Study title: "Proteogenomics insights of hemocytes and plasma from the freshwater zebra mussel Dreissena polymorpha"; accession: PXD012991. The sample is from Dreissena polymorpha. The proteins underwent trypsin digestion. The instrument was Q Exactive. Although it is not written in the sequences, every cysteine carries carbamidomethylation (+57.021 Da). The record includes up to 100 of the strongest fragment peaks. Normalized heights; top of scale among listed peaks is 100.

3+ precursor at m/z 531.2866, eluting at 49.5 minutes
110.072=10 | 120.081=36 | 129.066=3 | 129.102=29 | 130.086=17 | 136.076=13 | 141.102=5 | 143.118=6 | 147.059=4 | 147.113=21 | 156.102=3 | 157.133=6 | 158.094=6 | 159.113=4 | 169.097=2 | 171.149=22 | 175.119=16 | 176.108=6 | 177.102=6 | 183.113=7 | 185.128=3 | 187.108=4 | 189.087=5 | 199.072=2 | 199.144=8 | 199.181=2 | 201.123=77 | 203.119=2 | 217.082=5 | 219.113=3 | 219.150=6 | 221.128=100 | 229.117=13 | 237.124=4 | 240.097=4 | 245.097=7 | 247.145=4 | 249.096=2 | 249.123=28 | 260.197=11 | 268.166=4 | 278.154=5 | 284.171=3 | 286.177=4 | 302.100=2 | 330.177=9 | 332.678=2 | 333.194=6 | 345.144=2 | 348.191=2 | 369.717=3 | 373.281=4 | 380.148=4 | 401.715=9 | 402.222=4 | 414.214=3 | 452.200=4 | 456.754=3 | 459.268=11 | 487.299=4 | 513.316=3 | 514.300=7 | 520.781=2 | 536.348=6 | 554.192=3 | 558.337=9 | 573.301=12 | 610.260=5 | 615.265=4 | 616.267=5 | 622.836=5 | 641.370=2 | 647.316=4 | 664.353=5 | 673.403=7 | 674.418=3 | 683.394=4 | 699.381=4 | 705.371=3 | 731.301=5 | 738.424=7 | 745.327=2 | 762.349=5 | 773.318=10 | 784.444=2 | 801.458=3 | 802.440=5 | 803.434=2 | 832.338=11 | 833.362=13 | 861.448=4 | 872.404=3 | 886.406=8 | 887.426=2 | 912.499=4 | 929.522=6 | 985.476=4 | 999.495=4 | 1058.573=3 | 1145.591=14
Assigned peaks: 147.113: y1 +K, 260.197: y2 +L, 373.281: y3 +I, 536.348: y4 +Y, 673.403: y5 +H, 801.458: y6 +Q, 929.522: y7 +Q, 1058.573: y8 +E, 1145.591: y9 +S, 573.301: y9^2+, 622.836: y10^2+ +V, 249.123: b2 +TF, 348.191: b3 +V, 129.102: y1-18, 130.086: y1-17, 912.499: y7-17, 456.754: y7-17^2+, 520.781: y8-18^2+, 330.177: b3-18, 221.128: a2, 268.166: internal-VVS-18, 286.177: internal-VVS, 414.214: internal-HYI, 110.072: imm. H, 120.081: imm. F, 136.076: imm. Y
Plausible peptides: {"TFVVSEQQHYILK": 0.99}
Monoisotopic mass: 1590.8406 Da; Precursor error: -1.6 ppm; Share of listed intensity explained: 44%; Cleavages seen: 11 of 12; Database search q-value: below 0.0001; Precursor neutral mass: 1590.838 Da